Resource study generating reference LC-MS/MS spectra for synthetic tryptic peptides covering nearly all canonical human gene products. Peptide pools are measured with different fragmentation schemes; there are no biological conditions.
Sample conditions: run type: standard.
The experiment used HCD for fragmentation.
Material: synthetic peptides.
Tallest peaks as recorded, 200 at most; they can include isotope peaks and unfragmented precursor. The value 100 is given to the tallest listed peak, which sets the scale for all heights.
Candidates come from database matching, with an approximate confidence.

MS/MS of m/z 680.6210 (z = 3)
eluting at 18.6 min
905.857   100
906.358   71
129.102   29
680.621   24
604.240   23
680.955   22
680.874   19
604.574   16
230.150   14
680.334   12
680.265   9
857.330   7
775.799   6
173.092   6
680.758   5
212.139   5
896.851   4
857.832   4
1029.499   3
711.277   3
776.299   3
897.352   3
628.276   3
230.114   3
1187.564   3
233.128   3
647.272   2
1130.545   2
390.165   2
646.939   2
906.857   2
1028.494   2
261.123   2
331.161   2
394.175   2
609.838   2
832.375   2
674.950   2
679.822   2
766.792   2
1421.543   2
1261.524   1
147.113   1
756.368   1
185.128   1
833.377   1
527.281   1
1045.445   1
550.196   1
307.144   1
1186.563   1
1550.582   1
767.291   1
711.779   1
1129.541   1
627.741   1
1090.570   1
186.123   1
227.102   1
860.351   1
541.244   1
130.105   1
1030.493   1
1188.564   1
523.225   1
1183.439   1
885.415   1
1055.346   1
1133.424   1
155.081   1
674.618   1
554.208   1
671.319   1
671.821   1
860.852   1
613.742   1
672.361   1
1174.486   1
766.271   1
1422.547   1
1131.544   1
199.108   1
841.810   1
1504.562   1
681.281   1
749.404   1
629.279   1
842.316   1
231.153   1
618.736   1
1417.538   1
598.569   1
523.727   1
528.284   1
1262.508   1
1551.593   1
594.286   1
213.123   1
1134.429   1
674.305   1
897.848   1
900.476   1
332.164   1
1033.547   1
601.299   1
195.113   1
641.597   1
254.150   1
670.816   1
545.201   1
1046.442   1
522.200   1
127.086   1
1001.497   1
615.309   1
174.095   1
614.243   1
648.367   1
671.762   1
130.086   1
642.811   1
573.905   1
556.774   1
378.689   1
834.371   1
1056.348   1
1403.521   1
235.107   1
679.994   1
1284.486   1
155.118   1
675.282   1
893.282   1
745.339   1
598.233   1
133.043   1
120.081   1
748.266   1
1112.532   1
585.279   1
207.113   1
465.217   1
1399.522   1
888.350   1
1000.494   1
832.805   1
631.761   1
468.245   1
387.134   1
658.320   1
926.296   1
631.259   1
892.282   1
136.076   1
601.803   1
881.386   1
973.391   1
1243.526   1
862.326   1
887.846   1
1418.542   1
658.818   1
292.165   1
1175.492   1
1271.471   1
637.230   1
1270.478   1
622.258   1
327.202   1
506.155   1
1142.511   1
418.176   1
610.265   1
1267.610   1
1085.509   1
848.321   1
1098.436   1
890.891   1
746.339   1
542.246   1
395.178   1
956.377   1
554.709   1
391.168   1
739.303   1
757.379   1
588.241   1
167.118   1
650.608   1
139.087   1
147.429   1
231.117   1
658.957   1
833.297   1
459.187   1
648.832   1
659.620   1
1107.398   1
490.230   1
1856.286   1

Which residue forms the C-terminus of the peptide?
Lysine, i.e. K.

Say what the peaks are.
147.113: y1 +K, 307.144: y2 +C(cam), 394.175: y3 +S, 541.244: y4 +F, 628.276: y5 +S, 756.368: y6 +K, 378.689: y6(2+), 885.415: y7 +E, 1045.445: y8 +C(cam), 523.225: y8(2+), 1174.486: y9 +E, 1261.524: y10 +S, 631.259: y10(2+), 1421.543: y11 +C(cam), 711.277: y11(2+), 1550.582: y12 +E, 775.799: y12(2+), 857.330: y13(2+) +Y, 905.857: y14(2+) +P, 604.240: y14(3+), 646.939: y15(3+) +K, 230.150: b2 +TK, 327.202: b3 +P, 1284.486: b10, 129.102: y1-18, 130.086: y1-17, 610.265: y5-18, 622.258: y10-18(2+), 766.792: y12-18(2+), 848.321: y13-18(2+), 896.851: y14-18(2+), 212.139: b2-18, 213.123: b2-17, 601.299: b5-18, 674.618: precursor-18(3+), 674.950: precursor-17(3+), 680.621: precursor(3+), 207.113: SF-28 internal, 233.128: PY-28 internal, 235.107: SF internal, 261.123: PY internal, 390.165: PYE internal, 418.176: C(cam)EK internal, 506.155: EC(cam)SE internal, 550.196: PYEC(cam) internal, 637.230: PYEC(cam)S internal, 766.271: PYEC(cam)SE internal, 120.081: imm. F, 133.043: imm. C(cam), 136.076: imm. Y, 130.105: y1-18 iso1, 231.153: b2 iso1, 391.168: PYE internal iso1, 395.178: y3 iso1, 523.727: y8(2+) iso1, 542.246: y4 iso1, 604.574: y14(3+) iso1, 629.279: y5 iso1, 631.761: y10(2+) iso1, 647.272: y15(3+) iso1, 675.282: precursor-17(3+) iso1, 680.955: precursor(3+) iso1, 711.779: y11(2+) iso1, 757.379: y6 iso1, 767.291: y12-18(2+) iso1, 776.299: y12(2+) iso1, 857.832: y13(2+) iso1, 897.352: y14-18(2+) iso1, 897.848: y14-18(2+) iso2, 906.358: y14(2+) iso1, 906.857: y14(2+) iso2, 1046.442: y8 iso1, 1175.492: y9 iso1, 1422.547: y11 iso1, 1551.593: y12 iso1

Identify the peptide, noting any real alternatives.
  TKPYEC(cam)SEC(cam)EKSFSC(cam)K, probability 99%